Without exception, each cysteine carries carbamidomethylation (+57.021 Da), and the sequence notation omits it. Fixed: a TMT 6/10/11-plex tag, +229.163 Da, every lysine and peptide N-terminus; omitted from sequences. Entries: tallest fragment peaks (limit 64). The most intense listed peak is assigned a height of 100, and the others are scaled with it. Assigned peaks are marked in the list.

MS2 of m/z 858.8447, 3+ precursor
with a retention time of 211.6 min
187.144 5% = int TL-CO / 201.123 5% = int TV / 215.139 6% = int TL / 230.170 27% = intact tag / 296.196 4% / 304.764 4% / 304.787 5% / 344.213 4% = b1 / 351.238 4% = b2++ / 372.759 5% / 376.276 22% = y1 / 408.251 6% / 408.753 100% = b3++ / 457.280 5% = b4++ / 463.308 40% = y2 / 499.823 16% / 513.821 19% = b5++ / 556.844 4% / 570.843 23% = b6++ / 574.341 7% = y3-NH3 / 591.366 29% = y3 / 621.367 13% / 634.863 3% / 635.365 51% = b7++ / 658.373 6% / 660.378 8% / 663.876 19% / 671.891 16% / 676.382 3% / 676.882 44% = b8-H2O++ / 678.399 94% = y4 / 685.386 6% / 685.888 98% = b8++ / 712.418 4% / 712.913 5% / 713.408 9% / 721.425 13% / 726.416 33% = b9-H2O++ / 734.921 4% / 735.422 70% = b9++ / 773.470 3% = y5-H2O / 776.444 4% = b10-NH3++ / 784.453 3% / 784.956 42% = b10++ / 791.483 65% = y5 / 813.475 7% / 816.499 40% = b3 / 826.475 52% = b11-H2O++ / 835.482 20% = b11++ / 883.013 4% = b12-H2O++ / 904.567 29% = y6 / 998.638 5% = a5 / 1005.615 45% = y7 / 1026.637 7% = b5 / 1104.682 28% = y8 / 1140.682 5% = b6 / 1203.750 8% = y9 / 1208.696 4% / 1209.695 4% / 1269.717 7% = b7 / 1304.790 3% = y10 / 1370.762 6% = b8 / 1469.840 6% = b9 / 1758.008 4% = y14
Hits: {"NKDPINETVVTLLSQSK isolated at M+1": "99%"}
PTMs: only the fixed ones
Protein: Myosin (A0A023PPQ5)
Residues: 598-614
Observed mass: 2573.512 Da (M+1 peak)
Residues whose order the peaks leave open: none

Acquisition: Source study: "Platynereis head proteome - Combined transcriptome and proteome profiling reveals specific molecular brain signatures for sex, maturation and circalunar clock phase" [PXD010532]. Organism: Platynereis dumerilii. Recorded for this sample: material: head; time: immature; mixed in run: new moon and free-running full moon, immature heads. Enzyme used for proteolysis: trypsin. Precursors were fragmented using HCD; instrument: Q Exactive.